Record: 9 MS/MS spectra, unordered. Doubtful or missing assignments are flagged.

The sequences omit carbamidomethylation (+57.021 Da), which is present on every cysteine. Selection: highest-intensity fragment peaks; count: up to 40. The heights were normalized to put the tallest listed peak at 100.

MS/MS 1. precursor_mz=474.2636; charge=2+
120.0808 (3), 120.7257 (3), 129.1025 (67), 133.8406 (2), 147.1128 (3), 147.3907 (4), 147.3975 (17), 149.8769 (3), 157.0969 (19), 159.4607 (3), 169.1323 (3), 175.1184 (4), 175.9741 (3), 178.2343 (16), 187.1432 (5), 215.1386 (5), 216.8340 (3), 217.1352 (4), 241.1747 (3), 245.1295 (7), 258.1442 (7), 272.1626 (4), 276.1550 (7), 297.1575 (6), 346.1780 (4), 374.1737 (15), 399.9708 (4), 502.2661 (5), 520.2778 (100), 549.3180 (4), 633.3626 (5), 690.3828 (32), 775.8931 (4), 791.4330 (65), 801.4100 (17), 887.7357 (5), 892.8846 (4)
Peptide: [Carbamyl]-ITGLPFEK, high
Modifications: carbamylation on the N-terminus | Formula: C44H70N10O13 | Calculated mass: 946.5124 Da | Precursor error: +0.3 ppm | From protein: Proliferation-associated protein 2G4 (LOC113500761, A0A7E5W9Y2) | Species: Trichoplusia ni | Neutral mass: 946.513 Da
Peak annotations: y1 147.1128, y2 276.1550, y4 520.2778, y5 633.3626, y6 690.3828, y7 791.4330, b1 157.0969, b2 258.1442, b7 801.4100, y4-H2O 502.2661, b3-H2O 297.1575, a1 129.1025, int(PF-CO) 217.1352, int(PF) 245.1295, int(TGL) 272.1626, int(PFE) 374.1737, immonium F 120.0808

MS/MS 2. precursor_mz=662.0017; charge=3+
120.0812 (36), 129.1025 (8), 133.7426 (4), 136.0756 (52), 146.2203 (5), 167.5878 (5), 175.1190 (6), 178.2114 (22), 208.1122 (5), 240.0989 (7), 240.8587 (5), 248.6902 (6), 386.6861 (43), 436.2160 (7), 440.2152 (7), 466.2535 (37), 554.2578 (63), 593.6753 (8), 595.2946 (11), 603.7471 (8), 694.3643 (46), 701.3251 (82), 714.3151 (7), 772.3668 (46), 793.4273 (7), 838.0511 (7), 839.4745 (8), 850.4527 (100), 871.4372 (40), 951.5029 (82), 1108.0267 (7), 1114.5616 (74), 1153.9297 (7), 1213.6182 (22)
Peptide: not identified
Neutral mass: 1982.983 Da

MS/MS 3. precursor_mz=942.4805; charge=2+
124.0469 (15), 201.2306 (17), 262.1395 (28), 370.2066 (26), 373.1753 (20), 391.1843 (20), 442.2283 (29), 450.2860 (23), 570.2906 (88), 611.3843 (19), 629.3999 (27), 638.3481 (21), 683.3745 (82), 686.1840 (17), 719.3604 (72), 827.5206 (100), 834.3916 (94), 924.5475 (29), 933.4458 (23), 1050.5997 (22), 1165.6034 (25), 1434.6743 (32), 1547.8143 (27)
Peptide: KAHIMEIQVN[Deamidated]GGTIEDK, high
Modifications: deamidation on N10 | Formula: C80H134N22O28S | Calculated mass: 1882.9459 Da | Precursor error: +0.3 ppm | Neutral mass: 1882.946 Da
Peak annotations: y2 262.1395, y3 391.1843, y7 719.3604, y8 834.3916, y9 933.4458, y13 1434.6743, b4 450.2860, b10 1165.6034, y3-H2O 373.1753

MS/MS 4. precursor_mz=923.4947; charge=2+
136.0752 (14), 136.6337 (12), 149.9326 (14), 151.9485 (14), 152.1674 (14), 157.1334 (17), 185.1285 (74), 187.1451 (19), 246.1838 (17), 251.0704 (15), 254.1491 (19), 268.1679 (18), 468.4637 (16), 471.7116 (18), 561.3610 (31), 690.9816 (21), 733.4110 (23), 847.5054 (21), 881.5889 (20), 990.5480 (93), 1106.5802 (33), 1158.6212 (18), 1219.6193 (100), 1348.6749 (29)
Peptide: IAVTLENN[Deamidated]GSLGDTLTVK, moderate
Neutral mass: 1844.975 Da
Peak annotations: y2 246.1838, y5 561.3610, y7 733.4110, y10 990.5480, y12 1219.6193, y13 1348.6749, b2 185.1285, a2 157.1334

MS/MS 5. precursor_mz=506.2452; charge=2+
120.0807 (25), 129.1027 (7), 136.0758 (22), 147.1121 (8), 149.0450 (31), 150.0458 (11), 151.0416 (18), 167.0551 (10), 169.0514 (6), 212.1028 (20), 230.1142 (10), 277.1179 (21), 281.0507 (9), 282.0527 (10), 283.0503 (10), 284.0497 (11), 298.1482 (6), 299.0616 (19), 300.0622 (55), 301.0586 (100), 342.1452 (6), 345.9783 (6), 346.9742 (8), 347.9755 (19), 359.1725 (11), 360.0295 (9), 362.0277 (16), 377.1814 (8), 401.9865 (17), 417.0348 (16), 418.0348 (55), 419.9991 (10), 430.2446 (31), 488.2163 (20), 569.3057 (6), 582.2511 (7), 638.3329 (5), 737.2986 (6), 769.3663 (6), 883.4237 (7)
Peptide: GANMAHPWK, moderate
Neutral mass: 1010.476 Da
Peak annotations: y1 147.1121, y3 430.2446, y5 638.3329, y6 769.3663, y7 883.4237, b6 582.2511, y1-H2O 129.1027

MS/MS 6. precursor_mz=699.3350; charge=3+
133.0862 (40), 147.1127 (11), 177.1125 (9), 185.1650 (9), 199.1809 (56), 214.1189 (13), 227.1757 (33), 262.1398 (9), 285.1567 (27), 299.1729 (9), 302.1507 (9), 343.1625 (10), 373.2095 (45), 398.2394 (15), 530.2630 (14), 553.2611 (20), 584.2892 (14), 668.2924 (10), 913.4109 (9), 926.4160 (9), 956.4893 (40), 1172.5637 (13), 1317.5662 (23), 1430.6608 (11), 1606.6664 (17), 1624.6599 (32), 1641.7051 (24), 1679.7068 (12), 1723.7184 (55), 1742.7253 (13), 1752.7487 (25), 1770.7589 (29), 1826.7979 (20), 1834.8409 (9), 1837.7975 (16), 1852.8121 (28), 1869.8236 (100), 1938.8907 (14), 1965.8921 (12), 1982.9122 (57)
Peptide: ILVENLPSTYLFDYQDK with a calcium ion in place of two protons (+37.947 Da) (unlocalised), low
Neutral mass: 2094.983 Da
Peak annotations: y1 147.1127, y2 262.1398, y4 553.2611, y5 668.2924, y14 1770.7589, y15 1869.8236, y16 1982.9122, b2 227.1757, b15 1834.8409, y14-H2O 1752.7487, y15-NH3 1852.8121, y15-H2O(2+) 926.4160, y16-NH3 1965.8921, a2 199.1809

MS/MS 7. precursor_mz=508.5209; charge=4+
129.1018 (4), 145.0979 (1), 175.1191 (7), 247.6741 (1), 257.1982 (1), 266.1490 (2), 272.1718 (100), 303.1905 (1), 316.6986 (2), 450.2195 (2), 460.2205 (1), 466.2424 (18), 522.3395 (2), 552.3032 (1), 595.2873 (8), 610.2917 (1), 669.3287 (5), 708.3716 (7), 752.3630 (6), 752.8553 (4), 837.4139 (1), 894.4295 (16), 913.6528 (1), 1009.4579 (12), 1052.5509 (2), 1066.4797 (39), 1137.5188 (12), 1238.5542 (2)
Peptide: KKPPATAGN[Deamidated]GEIEPPRDPR, low
Neutral mass: 2030.054 Da
Peak annotations: y1 175.1191, y2 272.1718, y12(2+) 669.3287, b2 257.1982, b2(2+) 129.1018, b5 522.3395, b11 1052.5509, b6-H2O(2+) 303.1905, int(PPA) 266.1490, int(PPRD) 466.2424

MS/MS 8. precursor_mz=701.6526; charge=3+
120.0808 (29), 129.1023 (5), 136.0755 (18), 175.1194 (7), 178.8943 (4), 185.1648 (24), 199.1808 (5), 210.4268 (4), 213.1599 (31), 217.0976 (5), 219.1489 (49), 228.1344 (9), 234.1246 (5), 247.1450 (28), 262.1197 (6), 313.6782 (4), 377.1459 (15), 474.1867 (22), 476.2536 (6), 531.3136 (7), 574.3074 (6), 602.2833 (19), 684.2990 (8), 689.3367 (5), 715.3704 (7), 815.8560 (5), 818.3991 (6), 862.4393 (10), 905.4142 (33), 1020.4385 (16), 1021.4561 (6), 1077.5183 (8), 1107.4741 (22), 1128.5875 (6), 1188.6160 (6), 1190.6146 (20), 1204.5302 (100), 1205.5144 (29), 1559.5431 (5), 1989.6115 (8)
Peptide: FVINFDYPSN[Deamidated]SEDYVHR, very high
Modifications: deamidation on N10 | Formula: C96H131N23O31 | Calculated mass: 2101.9381 Da | Precursor error: -1.0 ppm | Neutral mass: 2101.936 Da
Peak annotations: y1 175.1194, y4 574.3074, y5 689.3367, y7 905.4142, y8 1020.4385, y9 1107.4741, y10 1204.5302, y11(2+) 684.2990, b2 247.1450, a2 219.1489, int(VI-CO) 185.1648, int(VI) 213.1599, int(IN) 228.1344, int(NF-CO) 234.1246, int(NF) 262.1197, int(NFD) 377.1459, immonium F 120.0808, immonium Y 136.0755

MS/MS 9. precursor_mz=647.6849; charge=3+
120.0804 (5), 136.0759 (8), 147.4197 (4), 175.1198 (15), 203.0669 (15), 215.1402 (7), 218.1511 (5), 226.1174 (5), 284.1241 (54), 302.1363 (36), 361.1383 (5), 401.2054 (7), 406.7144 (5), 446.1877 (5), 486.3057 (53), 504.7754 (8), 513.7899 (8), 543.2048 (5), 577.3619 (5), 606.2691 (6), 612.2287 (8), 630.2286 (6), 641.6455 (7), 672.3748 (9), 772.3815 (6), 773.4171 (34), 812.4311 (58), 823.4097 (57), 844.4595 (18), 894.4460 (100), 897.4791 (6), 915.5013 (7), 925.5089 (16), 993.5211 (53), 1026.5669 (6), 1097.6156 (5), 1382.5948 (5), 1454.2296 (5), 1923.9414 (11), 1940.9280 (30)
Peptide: TTRPGALDITAATADPLTR, high
Modifications: none | Formula: C82H141N25O29 | Calculated mass: 1940.0327 Da | Precursor error: +0.1 ppm | From protein: Nipped-B protein (LOC113506996, A0A7E5WYT9) | Species: Trichoplusia ni | Neutral mass: 1940.033 Da
Peak annotations: y1 175.1198, y4 486.3057, y6 672.3748, y7 773.4171, y8 844.4595, y9 915.5013, b8 812.4311, b8(2+) 406.7144, b9 925.5089, b10 1026.5669, b10(2+) 513.7899, b11 1097.6156, y9-H2O 897.4791, b10-H2O(2+) 504.7754, int(ADP) 284.1241, int(DITA) 401.2054

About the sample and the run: Organisms in this study: Spodoptera frugiperda and Trichoplusia ni. The proteins underwent trypsin digestion. The peak lists were processed by MaxQuant, which moves fragments of known charge to their 1+ m/z.